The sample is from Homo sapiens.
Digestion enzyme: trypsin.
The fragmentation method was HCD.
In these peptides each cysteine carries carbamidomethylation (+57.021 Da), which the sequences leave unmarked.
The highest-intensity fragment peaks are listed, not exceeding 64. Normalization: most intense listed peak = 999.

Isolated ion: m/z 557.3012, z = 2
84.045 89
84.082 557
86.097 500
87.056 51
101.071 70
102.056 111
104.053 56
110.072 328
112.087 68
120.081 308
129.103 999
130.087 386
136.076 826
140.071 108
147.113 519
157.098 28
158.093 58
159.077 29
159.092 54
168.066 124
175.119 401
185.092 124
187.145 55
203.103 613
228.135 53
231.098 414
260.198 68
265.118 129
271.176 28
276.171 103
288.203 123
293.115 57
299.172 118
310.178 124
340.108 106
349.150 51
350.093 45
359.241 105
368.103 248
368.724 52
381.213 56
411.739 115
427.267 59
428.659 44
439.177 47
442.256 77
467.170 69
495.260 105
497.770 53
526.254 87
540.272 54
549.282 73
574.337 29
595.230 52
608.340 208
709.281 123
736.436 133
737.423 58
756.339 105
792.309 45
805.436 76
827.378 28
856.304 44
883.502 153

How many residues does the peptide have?
It has 9 residues.

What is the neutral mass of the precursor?
The neutral mass is 1112.588 Da, from (m/z − 1.00728) × 2.

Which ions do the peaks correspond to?
147.113 -> y(1) +K; 310.178 -> y(2) +Y; 381.213 -> y(3) +A; 495.260 -> y(4) +N; 608.340 -> y(5) +L; 736.436 -> y(6) +K; 368.724 -> y(6)(2+); 883.502 -> y(7) +F; 442.256 -> y(7)(2+); 231.098 -> b(2) +TE; 129.103 -> y(1)-H2O; 130.087 -> y(1)-NH3; 497.770 -> y(8)-H2O(2+); 203.103 -> a(2); 228.135 -> internal LN; 276.171 -> internal FK; 299.172 -> internal LNA; 349.150 -> internal NAY; 427.267 -> internal KLNA; 84.045 -> imm. E-H2O; 84.082 -> imm. K-NH3; 86.097 -> imm. L/I; 87.056 -> imm. N; 102.056 -> imm. E; 120.081 -> imm. F; 136.076 -> imm. Y

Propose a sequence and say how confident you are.
TEFKLNAYK
Match probability: 99%

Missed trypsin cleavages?
1 (after K4).

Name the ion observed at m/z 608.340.
The ion at m/z 608.340 is y(5), corresponding to the last 5 residues (LNAYK), charge 1+.